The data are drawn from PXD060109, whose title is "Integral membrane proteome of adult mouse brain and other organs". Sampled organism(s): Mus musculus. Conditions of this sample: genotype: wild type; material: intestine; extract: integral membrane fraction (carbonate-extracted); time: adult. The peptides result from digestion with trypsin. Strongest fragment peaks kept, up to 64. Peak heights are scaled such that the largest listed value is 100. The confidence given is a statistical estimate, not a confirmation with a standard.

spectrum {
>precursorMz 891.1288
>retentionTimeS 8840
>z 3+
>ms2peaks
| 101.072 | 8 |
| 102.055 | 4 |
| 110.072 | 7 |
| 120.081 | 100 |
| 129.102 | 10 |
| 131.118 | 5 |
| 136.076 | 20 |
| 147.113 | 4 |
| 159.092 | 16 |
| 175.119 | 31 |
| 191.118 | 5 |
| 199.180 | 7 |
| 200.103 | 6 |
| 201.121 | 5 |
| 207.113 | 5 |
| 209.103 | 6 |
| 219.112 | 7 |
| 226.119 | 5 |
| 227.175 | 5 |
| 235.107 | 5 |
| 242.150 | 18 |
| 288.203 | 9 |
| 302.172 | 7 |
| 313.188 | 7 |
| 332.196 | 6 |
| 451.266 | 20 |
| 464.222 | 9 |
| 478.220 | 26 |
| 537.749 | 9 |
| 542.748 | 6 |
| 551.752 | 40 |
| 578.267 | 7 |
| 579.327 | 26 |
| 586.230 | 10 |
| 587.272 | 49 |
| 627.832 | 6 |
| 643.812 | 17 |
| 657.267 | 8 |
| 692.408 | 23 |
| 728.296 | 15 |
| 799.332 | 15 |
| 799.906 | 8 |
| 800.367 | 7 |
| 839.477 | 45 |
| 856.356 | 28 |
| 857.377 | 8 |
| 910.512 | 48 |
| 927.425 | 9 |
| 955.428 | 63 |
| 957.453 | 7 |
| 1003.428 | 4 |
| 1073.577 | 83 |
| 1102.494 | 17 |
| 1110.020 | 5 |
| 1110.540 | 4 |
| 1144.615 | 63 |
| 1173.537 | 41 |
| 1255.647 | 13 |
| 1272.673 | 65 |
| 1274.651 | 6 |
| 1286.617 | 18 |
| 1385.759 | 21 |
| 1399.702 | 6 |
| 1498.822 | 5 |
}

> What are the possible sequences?
TSEHMAAAGVFALLQAYAFLQYLR
Probability correct: 0.99
Lower-ranked matches: -

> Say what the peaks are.
101.072	immonium Q
102.055	immonium E
110.072	immonium H
120.081	immonium F
136.076	immonium Y
175.119	y1
191.118	int. FA-28
199.180	int. LL-28
200.103	int. QA
207.113	int. AY-28
219.112	int. FA
227.175	int. LL
235.107	int. AY
242.150	int. LQ
288.203	y2
313.188	int. LQA
332.196	int. FAL
451.266	y3
478.220	b10^2+
542.748	b11-18^2+
551.752	b11^2+
578.267	b12-18^2+
579.327	y4
586.230	b5
587.272	b12^2+
643.812	b13^2+
657.267	b6
692.408	y5
728.296	b7
799.332	b8
799.906	b16^2+
839.477	y6
856.356	b9
910.512	y7
955.428	b10
1073.577	y8
1102.494	b11
1144.615	y9
1173.537	b12
1255.647	y10-17
1272.673	y10
1286.617	b13
1385.759	y11
1399.702	b14

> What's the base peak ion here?
At m/z 120.081 the ion is immonium F, which denotes the immonium ion of phenylalanine.

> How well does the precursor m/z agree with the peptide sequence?
The calculated value is m/z 891.1282, and the resulting error is +0.7 ppm.

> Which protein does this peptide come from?
Dolichyl-diphosphooligosaccharide--protein glycosyltransferase subunit STT3B (Stt3b, Q3TDQ1), residues 315 to 338.